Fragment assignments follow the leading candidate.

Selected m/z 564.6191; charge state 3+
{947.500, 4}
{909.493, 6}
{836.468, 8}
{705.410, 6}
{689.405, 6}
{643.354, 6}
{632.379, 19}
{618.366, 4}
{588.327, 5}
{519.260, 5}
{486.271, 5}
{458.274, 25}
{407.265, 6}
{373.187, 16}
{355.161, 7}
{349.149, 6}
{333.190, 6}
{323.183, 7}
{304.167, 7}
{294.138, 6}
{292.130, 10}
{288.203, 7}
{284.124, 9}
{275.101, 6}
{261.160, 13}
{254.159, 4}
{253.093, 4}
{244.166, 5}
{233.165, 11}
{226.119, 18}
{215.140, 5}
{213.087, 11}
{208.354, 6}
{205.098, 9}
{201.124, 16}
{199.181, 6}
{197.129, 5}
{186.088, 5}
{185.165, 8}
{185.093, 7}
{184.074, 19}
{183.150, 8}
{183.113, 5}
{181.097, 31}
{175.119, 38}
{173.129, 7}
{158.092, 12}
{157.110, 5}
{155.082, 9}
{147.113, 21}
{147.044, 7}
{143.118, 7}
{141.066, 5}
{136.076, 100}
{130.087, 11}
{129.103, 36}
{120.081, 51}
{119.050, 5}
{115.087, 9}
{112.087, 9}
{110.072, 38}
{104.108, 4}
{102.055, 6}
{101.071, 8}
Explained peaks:
ion	m/z
y1 +K	147.113
y5	618.366
y6 +S	705.410
y8 +GF	909.493
b2 +PR	254.159
y1-H2O	129.103
y1-NH3	130.087
y2-NH3	201.124
b3-H3PO4	323.183
b6-H3PO4	588.327
imm. R-NH3	112.087
imm. F	120.081
Rank 1: PRS[Phospho]PPAPGFSFRPAK
Certainty: fairly high, 95%
Theoretical neutral mass: 1690.8345 Da
Error: +0.6 ppm
Share of listed intensity explained: 23%
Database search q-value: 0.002
Organism: Neurospora crassa
Neutral mass: 1690.835 Da

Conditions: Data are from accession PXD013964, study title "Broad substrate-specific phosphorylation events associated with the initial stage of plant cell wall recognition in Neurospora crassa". The origin of the sample is Neurospora crassa. Recorded for this sample: strain: FGSC 2489; genotype: wild type; medium: Vogel's salts, pre-grown on 2% sucrose; treatment: glucomannodextrins; dose: 2 mM; time: 2 minute; extract: IMAC phosphopeptide enrichment. Protein digestion was performed with trypsin. Instrument: Q Exactive.